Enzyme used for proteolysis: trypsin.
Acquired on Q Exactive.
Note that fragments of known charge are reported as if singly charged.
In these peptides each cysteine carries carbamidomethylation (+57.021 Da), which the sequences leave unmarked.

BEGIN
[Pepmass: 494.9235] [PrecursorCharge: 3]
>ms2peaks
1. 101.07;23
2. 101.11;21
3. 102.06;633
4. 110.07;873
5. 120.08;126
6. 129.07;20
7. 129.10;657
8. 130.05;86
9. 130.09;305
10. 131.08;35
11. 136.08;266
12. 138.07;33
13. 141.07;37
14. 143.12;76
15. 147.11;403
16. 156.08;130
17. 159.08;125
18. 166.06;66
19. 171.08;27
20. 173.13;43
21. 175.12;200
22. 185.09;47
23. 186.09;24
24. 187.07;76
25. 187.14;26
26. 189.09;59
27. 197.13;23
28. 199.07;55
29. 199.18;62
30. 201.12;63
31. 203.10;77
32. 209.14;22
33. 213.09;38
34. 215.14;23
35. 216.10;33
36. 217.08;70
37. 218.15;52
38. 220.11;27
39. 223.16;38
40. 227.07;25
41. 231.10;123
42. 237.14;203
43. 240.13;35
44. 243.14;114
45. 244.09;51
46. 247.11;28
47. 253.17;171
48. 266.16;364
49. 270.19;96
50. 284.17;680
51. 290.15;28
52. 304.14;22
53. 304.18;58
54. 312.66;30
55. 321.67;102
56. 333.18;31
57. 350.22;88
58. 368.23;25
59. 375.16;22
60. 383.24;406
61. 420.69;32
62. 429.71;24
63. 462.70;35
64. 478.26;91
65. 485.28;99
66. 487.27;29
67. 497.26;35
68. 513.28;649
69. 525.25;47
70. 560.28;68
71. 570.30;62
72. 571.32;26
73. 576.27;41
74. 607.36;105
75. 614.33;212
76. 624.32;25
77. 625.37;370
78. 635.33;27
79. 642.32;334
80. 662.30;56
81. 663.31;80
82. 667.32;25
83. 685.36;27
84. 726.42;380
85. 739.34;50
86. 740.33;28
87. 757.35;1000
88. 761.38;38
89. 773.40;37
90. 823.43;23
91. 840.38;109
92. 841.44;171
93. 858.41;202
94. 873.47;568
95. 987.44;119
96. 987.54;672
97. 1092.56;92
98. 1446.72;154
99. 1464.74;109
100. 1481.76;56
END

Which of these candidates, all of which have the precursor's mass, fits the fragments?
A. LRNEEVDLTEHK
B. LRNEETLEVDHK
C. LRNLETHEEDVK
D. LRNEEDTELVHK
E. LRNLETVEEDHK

LRNEEDTELVHK, listed as D.

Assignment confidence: 99%
Marked peaks: {"101.11": "K immonium", "102.06": "E immonium", "110.07": "H immonium", "129.10": "y1-H2O", "130.09": "y1-NH3", "147.11": "y1", "189.09": "int DT-CO", "199.07": "int DT-H2O", "203.10": "int TE-CO", "209.14": "int VH-CO", "213.09": "int TE-H2O", "216.10": "int NE-CO", "217.08": "int DT", "231.10": "int TE", "237.14": "int VH", "244.09": "int NE", "253.17": "b2-NH3", "266.16": "y2-H2O", "270.19": "b2", "284.17": "y2", "304.18": "y5-H2O^2+", "312.66": "b5-H2O^2+", "321.67": "b5^2+", "350.22": "int LVH", "383.24": "y3", "420.69": "b7-H2O^2+", "429.71": "b7^2+", "485.28": "a4", "513.28": "b4", "607.36": "y5-H2O", "614.33": "a5", "624.32": "b5-H2O", "625.37": "y5", "642.32": "b5", "726.42": "y6", "739.34": "b6-H2O", "740.33": "b6-NH3", "757.35": "b6", "823.43": "y7-H2O", "840.38": "b7-H2O", "841.44": "y7", "987.44": "b8"}